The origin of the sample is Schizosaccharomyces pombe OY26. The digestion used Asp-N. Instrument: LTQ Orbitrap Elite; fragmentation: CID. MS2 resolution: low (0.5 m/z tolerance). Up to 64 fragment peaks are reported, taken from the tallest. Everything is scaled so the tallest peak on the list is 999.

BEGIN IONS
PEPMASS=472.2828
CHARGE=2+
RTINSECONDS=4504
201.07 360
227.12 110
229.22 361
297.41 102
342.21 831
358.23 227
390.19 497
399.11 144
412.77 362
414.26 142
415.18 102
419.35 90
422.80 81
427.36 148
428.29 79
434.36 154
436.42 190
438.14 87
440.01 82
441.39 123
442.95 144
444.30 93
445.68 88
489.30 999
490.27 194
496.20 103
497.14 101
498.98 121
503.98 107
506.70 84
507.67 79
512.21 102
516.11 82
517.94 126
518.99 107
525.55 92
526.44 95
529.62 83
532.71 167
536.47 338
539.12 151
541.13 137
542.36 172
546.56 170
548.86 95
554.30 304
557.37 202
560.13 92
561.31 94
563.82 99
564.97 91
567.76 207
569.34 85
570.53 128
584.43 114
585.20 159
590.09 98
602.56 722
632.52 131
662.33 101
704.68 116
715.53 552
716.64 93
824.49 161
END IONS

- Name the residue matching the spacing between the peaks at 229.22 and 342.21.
  Spacing 112.99 -> leucine or isoleucine (L/I), residue mass 113.08.

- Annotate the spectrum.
  - y3, 390.19
- y4, 489.30
- y5, 602.56
- y6, 715.53
- b2, 229.22
- b3, 342.21
- b5, 554.30
- b7, 824.49
- b7++, 412.77
- a2, 201.07
- y4 13C, 490.27
- y6 13C, 716.64

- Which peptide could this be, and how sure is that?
  * DILLVNRT [99%]

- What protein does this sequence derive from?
  Coatomer subunit beta (sec26, Q9UUF7), residues 742 to 749.